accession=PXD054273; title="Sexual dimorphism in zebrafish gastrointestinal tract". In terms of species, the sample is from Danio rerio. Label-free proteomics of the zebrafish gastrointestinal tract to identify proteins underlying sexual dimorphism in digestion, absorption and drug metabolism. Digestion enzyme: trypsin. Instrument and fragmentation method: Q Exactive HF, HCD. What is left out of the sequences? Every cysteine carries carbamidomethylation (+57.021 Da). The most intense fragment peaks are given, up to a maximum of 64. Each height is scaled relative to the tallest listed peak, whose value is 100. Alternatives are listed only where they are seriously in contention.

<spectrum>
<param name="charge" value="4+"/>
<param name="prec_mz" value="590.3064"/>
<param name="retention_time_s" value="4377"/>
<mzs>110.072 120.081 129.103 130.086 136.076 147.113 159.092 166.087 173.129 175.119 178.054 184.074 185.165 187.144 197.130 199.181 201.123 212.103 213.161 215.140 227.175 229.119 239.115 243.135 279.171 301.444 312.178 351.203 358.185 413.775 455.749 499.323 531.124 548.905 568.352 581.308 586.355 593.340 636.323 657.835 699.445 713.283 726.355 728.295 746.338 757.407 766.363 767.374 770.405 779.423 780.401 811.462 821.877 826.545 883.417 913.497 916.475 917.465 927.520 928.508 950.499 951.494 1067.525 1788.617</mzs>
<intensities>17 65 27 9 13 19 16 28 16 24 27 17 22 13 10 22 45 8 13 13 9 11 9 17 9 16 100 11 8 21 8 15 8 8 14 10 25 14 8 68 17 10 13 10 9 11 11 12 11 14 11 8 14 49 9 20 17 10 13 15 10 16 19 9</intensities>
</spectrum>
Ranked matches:
- KITGVSIQGCPTAEHWVTAFR - high
Molecular formula: C105H164N30O30S | Theoretical neutral mass: 2357.1950 Da | Error: +0.6 ppm | Matched intensity: 29% | Bond coverage: 9 of 20 | Source protein: C-type mannose receptor 2 isoform X1 (LOC100537272, A0AC58IBQ2) | Protein positions: 895-915 | Taxon: Danio rerio | Neutral mass: 2357.196 Da | Order not fixed by the main ion series: K1-V5, G9-C10, P11-E14, V17-F20
Identified fragments: 175.12 is y1; 593.34 is y5; 779.42 is y6; 916.48 is y7; 657.84 is y11++; 766.36 is y13++; 499.32 is b5; 586.36 is b6; 699.45 is b7; 821.88 is y14-NH3++; 568.35 is b6-H2O; 110.07 is H immonium; 120.08 is F immonium; 159.09 is W immonium